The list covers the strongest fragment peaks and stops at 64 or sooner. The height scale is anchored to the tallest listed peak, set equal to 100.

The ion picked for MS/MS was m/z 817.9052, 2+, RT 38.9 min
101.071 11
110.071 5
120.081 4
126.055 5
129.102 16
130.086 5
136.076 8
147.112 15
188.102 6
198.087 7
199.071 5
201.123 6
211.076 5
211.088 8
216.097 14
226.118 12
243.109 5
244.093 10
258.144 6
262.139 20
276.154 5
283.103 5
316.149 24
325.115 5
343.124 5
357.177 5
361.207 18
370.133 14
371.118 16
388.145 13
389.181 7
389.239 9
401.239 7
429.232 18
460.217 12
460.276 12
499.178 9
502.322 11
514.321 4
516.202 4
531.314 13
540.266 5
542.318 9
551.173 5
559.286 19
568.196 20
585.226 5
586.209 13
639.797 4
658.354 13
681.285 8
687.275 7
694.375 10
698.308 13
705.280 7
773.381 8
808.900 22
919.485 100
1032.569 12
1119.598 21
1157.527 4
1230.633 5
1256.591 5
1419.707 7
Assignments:
y1	147.112
y2	262.139
y3	361.207
y4	460.276
y5	531.314
y6	694.375
y8	919.485
y9	1032.569
y10	1119.598
y13	1419.707
b2	216.097
b4	388.145
b5	516.202
y1-18	129.102
y1-17	130.086
y11-17	1230.633
b2-18	198.087
b2-17	199.071
b4-18	370.133
b4-17	371.118
b5-17	499.178
b6-18	585.226
b6-17	586.209
b7-18	698.308
b11-18	1157.527
b12-18	1256.591
a1	101.071
a2	188.102
precursor-18^2+	808.900
SL internal	201.123
PQ internal	226.118
DQ internal	244.093
PQY internal	389.181
PQYA internal	460.217
PQYAV internal	559.286
PQYAVV internal	658.354
imm(Y)	136.076
Proposed peptide: QSGDQSLPQYAVVDK
Reliability: 0.99
PTMs: none
Formula: C70H111N19O26
Theoretical neutral mass: 1633.7948 Da
Mass error: +0.7 ppm
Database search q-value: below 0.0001
Precursor neutral mass: 1633.796 Da
Residues the ladder does not order: Q1-S2, G3-D4, P8-Q9

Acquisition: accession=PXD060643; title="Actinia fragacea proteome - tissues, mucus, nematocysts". The sample comes from Actinia fragacea. Conditions of this sample: material: nematocysts; extract: SDT buffer protein extract, trypsin digest. The protease here was trypsin. Instrument used: Q Exactive HF.